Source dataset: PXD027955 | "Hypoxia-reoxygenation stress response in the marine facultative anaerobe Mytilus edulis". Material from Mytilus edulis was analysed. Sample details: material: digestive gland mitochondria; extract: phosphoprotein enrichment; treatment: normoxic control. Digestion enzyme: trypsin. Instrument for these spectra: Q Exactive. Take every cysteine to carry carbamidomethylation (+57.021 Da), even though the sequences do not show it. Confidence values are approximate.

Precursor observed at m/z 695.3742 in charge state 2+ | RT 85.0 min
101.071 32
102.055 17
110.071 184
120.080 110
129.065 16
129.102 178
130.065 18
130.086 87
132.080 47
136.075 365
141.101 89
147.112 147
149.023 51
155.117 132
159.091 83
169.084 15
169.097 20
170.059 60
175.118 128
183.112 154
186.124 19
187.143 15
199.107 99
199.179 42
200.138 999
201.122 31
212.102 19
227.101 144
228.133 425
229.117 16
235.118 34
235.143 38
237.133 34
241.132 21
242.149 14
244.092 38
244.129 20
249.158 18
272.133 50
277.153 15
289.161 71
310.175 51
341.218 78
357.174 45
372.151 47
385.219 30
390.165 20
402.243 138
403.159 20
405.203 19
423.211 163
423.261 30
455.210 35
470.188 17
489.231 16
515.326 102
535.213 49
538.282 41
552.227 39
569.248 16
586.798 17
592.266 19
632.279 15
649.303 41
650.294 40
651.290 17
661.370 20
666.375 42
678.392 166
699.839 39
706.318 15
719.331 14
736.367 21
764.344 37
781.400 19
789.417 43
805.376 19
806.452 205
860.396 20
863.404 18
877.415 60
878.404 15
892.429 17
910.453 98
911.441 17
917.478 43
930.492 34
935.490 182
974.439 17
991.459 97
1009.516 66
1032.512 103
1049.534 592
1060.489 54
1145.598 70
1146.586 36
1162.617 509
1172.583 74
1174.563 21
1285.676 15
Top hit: NIINEQYILNR [almost certain, 99%]
Mods: none
Mass error: -5.3 ppm
Share of listed intensity explained: 57%
Backbone bonds with an ion: 9 of 10
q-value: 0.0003
Protein: Very long-chain specific acyl-CoA dehydrogenase, mitochondrial (MEDL_37717, A0A8S3T6B8)
Precursor neutral mass: 1388.734 Da
Residues whose order the peaks leave open: N1-I2
Annotation: immonium Q = 101.071; immonium E = 102.055; immonium Y = 136.075; y1+ = 175.118; a2+ = 200.138; b2+ = 228.133; int. NE = 244.092; int. YI-CO = 249.158; y2-NH3+ = 272.133; int. YI = 277.153; y2+ = 289.161; b3+ = 341.218; int. INE = 357.174; int. NEQ = 372.151; y3-NH3+ = 385.219; y3+ = 402.243; y4+ = 515.326; int. NEQY = 535.213; y5-NH3+ = 661.370; y5+ = 678.392; y6-NH3+ = 789.417; y6+ = 806.452; y7-H2O+ = 917.478; y7+ = 935.490; y8-NH3+ = 1032.512; y8+ = 1049.534; y9-NH3+ = 1145.598; y9+ = 1162.617